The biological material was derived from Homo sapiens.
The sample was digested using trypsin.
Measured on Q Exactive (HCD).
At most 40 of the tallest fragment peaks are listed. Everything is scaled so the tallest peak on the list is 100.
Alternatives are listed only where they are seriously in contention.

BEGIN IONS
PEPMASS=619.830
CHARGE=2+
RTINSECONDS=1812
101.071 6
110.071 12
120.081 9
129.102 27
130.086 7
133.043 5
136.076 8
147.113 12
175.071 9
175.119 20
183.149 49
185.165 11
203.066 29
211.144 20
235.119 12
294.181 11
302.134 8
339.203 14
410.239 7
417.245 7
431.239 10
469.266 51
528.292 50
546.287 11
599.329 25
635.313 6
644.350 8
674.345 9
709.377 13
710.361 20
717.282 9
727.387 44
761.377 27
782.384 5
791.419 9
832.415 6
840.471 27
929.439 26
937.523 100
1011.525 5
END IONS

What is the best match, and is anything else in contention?
SDVPIQAPHFK
Est. probability: 0.99

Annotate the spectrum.
101.071 -> Q immonium, 110.071 -> H immonium, 120.081 -> F immonium, 129.102 -> y1-H2O, 130.086 -> y1-NH3, 147.113 -> y1, 175.071 -> a2, 183.149 -> int PI-CO, 203.066 -> b2, 211.144 -> int PI, 235.119 -> int PH, 294.181 -> y2, 302.134 -> b3, 339.203 -> int PIQ, 410.239 -> int PIQA, 431.239 -> y3, 469.266 -> y8++, 528.292 -> y4, 599.329 -> y5, 644.350 -> int PIQAPH, 710.361 -> y6-NH3, 727.387 -> y6, 840.471 -> y7, 937.523 -> y8